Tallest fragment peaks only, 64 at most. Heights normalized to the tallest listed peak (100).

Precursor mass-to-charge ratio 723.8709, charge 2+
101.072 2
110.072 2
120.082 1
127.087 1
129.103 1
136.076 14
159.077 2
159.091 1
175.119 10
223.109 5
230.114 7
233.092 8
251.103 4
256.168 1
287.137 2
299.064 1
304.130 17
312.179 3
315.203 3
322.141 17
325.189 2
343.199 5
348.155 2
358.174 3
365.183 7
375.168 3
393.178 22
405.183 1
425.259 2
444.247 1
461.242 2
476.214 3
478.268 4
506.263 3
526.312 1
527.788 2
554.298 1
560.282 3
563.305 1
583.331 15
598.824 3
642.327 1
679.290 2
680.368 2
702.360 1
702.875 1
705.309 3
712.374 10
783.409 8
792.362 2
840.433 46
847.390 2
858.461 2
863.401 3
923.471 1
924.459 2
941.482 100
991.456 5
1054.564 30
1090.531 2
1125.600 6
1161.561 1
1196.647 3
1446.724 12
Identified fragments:
* 175.119 = y1
* 312.179 = y2
* 425.259 = y3
* 526.312 = y4
* 583.331 = y5
* 712.374 = y6
* 783.409 = y7
* 840.433 = y8
* 941.482 = y9
* 1054.564 = y10
* 527.788 = y10++
* 1125.600 = y11
* 563.305 = y11++
* 1196.647 = y12
* 598.824 = y12++
* 251.103 = b2
* 322.141 = b3
* 393.178 = b4
* 506.263 = b5
* 923.471 = y9-H2O
* 924.459 = y9-NH3
* 554.298 = y11-H2O++
* 233.092 = b2-H2O
* 304.130 = b3-H2O
* 375.168 = b4-H2O
* 223.109 = a2
* 365.183 = a4
* 478.268 = a5
* 159.077 = internal-SA
* 230.114 = internal-SAA
* 256.168 = internal-AAI
* 343.199 = internal-SAAI
* 110.072 = H immonium
* 136.076 = Y immonium
Best candidate: YSAAITGAEGTIHR
Estimated probability: 99%
Could also be: none found
Formula: C62H99N19O21
Monoisotopic mass: 1445.7263 Da
Intensity explained: 84%
Cleavages seen: 12 of 13
Species: Enterobacter cloacae

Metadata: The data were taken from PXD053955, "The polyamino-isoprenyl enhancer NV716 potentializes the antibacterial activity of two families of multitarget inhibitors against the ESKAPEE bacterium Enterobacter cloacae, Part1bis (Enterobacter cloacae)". The sample material stems from Enterobacter cloacae. Sample details: strain: ATCC 23355; material: cell lysate; extract: streptavidin enrichment of click-labelled proteins. Enzymatic digestion was performed using trypsin. Instrument used: Q Exactive Plus. The peak lists were processed by MaxQuant, which moves fragments of known charge to their 1+ m/z.